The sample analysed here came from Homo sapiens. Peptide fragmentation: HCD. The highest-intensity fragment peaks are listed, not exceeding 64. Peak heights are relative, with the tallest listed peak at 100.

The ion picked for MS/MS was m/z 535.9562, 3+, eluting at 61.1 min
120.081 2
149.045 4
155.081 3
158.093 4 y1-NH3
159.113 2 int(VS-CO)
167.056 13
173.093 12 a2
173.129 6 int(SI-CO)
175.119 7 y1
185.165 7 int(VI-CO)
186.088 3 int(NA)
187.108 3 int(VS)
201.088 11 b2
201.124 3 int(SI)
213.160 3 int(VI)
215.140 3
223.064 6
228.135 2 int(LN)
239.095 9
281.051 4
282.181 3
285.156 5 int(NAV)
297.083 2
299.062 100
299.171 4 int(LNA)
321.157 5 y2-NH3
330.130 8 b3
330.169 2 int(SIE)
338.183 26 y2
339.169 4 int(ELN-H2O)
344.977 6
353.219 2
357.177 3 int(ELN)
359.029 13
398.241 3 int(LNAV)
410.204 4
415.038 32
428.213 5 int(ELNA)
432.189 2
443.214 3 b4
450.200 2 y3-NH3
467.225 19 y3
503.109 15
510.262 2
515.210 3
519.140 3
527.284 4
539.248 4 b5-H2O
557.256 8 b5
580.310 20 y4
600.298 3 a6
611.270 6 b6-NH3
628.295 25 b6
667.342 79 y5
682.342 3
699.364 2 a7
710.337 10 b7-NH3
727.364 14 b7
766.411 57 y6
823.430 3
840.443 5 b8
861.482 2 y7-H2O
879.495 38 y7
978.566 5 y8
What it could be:
1. AEELNAVIVSIEYR: 99%
Modified residues: none
Precursor error: +3.6 ppm
Intensity explained: 64%
Source protein: Neutral cholesterol ester hydrolase 1 (NCEH1, Q6PIU2)
Location: 135-148
Organism: Homo sapiens